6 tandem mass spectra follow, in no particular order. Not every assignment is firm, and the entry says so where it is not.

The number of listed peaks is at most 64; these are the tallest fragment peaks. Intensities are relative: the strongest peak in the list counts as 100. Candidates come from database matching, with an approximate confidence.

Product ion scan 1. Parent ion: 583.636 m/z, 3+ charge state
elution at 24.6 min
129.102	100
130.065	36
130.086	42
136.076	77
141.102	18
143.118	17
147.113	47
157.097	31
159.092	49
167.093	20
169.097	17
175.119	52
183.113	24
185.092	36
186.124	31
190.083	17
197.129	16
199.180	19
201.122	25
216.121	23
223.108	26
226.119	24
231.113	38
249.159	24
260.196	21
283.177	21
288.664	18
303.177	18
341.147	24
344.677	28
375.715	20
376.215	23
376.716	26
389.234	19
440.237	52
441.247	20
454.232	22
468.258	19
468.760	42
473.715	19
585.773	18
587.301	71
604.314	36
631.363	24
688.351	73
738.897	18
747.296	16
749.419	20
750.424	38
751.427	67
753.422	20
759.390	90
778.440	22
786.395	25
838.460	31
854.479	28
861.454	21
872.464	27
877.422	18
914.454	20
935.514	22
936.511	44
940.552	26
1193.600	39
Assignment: (+57.02)-WSPKGTYLATFHQR
Match probability: 65%
Other possibilities: WSPK(+57.02)GTYLATFHQR (confidence 5%); something else (confidence 30%)
Assignments (first sequence):
y1: 175.119
y2: 303.177
y3: 440.237
y4: 587.301
y5: 688.351
y5²⁺: 344.677
y6: 759.390
y7: 872.464
y10: 1193.600
b7: 877.422
y7-H2O: 854.479
int. PKG: 283.177
Imm-Y: 136.076
Imm-W: 159.092

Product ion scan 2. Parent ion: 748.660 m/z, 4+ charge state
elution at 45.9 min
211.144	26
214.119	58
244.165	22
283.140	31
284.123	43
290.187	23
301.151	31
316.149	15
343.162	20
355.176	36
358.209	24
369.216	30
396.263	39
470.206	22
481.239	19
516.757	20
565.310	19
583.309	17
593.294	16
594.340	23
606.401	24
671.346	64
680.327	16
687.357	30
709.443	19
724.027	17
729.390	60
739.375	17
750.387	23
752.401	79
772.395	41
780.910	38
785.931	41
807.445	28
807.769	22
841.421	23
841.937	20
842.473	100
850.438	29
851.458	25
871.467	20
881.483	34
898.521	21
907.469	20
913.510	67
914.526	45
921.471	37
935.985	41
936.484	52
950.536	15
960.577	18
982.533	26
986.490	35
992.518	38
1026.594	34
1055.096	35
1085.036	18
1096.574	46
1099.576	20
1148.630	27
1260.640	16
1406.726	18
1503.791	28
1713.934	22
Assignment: VNSLDPAWPIK(+57.02)PLPPNVNTSSIHVNPK
Match probability: 70%
Other possibilities: something else (confidence 30%)
Assignments:
y2: 244.165
y3: 358.209
y5: 594.340
y8: 881.483
y9: 982.533
y10: 1096.574
y13: 1406.726
y14: 1503.791
y14²⁺: 752.401
y16: 1713.934
y19²⁺: 1055.096
b2: 214.119
b3: 301.151
b20²⁺: 1099.576
b3-H2O: 283.140
b3-NH3: 284.123
b7-NH3: 680.327
int. SLD: 316.149
int. PAW: 355.176
int. PIK(+57.02): 396.263
int. DPAW: 470.206
int. PAWPI: 565.310
int. PIK(+57.02)PL: 606.401

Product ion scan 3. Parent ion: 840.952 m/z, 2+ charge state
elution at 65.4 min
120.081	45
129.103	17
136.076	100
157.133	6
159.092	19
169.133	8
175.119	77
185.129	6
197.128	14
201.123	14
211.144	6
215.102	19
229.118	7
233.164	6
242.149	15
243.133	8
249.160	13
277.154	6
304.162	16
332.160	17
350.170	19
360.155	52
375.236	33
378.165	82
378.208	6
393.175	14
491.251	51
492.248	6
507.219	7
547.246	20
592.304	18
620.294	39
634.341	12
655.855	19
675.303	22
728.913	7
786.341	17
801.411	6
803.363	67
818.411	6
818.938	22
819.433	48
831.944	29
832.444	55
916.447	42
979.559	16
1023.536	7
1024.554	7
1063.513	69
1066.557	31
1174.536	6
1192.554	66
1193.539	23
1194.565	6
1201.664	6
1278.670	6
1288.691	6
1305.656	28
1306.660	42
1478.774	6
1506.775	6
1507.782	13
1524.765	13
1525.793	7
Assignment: AAVENLPTFLVELSR with a sodium ion in place of a proton (+21.982 Da); the site is not settled
Match probability: 90%
Assignments:
y1: 175.119
y3: 375.236
b3: 242.149
b4: 393.175
b5: 507.219
b6: 620.294
b8: 818.411
b12: 1306.660
b14: 1506.775
a6: 592.304
a12: 1278.670
precursor-H2O²⁺: 831.944
precursor-NH3²⁺: 832.444
Imm-F: 120.081

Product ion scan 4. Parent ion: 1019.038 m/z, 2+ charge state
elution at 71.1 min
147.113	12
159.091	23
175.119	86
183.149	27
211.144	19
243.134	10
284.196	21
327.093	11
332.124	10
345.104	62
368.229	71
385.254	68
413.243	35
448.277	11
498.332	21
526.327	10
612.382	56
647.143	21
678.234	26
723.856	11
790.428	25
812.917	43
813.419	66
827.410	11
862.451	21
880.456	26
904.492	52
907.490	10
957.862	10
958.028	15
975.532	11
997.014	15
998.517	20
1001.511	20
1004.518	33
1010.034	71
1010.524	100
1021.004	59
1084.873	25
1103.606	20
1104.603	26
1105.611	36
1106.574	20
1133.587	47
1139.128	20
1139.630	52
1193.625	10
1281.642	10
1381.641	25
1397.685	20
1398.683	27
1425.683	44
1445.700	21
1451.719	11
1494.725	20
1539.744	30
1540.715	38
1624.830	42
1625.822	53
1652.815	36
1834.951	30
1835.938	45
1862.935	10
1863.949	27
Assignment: GLIEIISNAAEYENIPIR, carrying a sodium ion in place of a proton (+21.982 Da) at an undetermined site
Match probability: 90%
Assignments:
y1: 175.119
y3: 385.254
y4: 498.332
y5: 612.382
y7: 904.492
y12: 1398.683
y14: 1624.830
y14²⁺: 812.917
b3: 284.196
b4: 413.243
b5: 526.327
b11: 1133.587
b13: 1425.683
b14: 1539.744
b15: 1652.815
b17: 1862.935
y3-NH3: 368.229
y12-NH3: 1381.641
y13-NH3: 1494.725
a13: 1397.685
a17: 1834.951
precursor-H2O²⁺: 1010.034
precursor-NH3²⁺: 1010.524
int. IP-CO: 183.149
int. IP: 211.144
int. IE: 243.134
y14²⁺+i: 813.419
y14+i: 1625.822

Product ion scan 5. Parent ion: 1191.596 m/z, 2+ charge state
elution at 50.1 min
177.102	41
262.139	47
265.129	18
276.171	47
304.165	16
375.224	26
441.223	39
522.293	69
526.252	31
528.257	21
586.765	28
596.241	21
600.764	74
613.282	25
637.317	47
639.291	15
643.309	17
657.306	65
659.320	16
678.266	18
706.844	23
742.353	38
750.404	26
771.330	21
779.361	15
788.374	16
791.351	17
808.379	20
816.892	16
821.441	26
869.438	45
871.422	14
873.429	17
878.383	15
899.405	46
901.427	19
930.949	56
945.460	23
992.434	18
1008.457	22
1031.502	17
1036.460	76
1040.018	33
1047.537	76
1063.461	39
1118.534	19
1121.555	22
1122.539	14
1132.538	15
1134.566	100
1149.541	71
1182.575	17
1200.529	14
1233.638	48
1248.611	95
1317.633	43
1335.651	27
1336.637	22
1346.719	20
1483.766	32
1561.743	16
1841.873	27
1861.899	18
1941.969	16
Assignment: (+57.02)-FVHSENQHLVSPEALDFLDK
Match probability: 70%
Other possibilities: something else (confidence 30%)
Assignments:
y2: 262.139
y3: 375.224
y4: 522.293
y5: 637.317
y6: 750.404
y7: 821.441
y9: 1047.537
y10: 1134.566
y11: 1233.638
y12: 1346.719
y13: 1483.766
y17: 1941.969
y18²⁺: 1040.018
b2: 304.165
b3: 441.223
b4: 528.257
b5: 657.306
b7: 899.405
b8: 1036.460
b9: 1149.541
b10: 1248.611
b11: 1335.651
b13: 1561.743
b14²⁺: 816.892
b15²⁺: 873.429
b16²⁺: 930.949
b19²⁺: 1118.534
y18-NH3²⁺: 1031.502
b5-H2O: 639.291
b11-H2O: 1317.633
b11-H2O²⁺: 659.320
b14-NH3²⁺: 808.379
a1: 177.102
a2: 276.171
a9: 1121.555
precursor-H2O²⁺: 1182.575
int. PEALD: 526.252

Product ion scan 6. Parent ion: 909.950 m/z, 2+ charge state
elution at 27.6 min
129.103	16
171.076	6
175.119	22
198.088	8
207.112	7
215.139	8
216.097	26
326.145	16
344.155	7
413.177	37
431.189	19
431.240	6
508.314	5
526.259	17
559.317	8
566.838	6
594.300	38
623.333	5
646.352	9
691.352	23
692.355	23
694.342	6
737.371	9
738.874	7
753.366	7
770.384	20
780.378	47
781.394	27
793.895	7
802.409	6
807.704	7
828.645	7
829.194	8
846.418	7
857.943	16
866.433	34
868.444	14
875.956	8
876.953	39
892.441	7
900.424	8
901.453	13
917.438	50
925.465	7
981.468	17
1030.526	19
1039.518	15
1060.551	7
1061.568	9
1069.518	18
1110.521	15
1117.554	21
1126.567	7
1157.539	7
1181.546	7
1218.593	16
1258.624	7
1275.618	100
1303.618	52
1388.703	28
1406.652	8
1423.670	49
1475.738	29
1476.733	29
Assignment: (+57.02)-ASQSIGTSIHWYQQR
Match probability: 70%
Other possibilities: something else (confidence 30%)
Assignments:
y1: 175.119
y3: 431.240
y4: 594.300
y5: 780.378
y6: 917.438
y7: 1030.526
y8: 1117.554
y9: 1218.593
y10: 1275.618
y11: 1388.703
y12: 1475.738
y13²⁺: 802.409
b2: 216.097
b3: 344.155
b4: 431.189
b10: 1039.518
y6-NH3: 900.424
y13-NH3²⁺: 793.895
b2-H2O: 198.088
b3-H2O: 326.145
b4-H2O: 413.177
b5-H2O: 526.259
y12+i: 1476.733

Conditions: The material is from Homo sapiens. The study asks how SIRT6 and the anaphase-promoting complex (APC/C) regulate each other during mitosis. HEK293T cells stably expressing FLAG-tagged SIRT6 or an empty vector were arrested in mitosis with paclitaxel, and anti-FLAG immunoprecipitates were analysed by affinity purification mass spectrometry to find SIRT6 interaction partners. Enzyme used for proteolysis: trypsin. Acquisition details: instrument Q Exactive HF, fragmentation HCD.